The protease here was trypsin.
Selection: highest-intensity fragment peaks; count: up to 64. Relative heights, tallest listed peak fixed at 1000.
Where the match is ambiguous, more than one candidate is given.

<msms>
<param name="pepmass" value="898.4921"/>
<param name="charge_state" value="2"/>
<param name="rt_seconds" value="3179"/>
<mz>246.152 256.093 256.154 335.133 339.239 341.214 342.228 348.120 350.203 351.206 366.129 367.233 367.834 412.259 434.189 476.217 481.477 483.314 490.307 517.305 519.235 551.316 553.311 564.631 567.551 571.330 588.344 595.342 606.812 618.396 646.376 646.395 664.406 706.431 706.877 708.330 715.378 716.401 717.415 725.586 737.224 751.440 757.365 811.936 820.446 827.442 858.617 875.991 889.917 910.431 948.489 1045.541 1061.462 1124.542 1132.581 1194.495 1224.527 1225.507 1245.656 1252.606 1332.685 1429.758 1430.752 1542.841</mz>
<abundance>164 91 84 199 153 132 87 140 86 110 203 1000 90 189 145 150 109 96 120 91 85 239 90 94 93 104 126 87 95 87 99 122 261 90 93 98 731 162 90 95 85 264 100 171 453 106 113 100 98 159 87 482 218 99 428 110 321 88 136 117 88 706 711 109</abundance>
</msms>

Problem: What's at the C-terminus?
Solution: Arginine (R)

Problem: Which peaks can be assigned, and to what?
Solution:
* 246.152 = y2
* 517.305 = y5
* 588.344 = y6
* 716.401 = y7
* 948.489 = y9
* 1045.541 = y10
* 1132.581 = y11
* 1245.656 = y12
* 1332.685 = y13
* 1429.758 = y14
* 715.378 = y14++
* 1542.841 = y15
* 820.446 = y16++
* 367.233 = b3
* 551.316 = b5
* 664.406 = b6
* 751.440 = b7
* 571.330 = y6-NH3
* 706.877 = y14-NH3++
* 811.936 = y16-NH3++
* 646.395 = b6-H2O
* 339.239 = a3
* 595.342 = int(PLPSLS)
* 1430.752 = y14 iso1

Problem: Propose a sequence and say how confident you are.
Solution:
1) [Carbamidomethyl]-VPLPSLSPTMQAGTIAR - 90%

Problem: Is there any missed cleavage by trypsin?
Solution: None were missed.

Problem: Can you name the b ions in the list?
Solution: b3, b5, b6 and b7.

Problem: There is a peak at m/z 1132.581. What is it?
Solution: The m/z 1132.581 peak is y11, meaning the last 11 residues (SPTMQAGTIAR), charge 1+.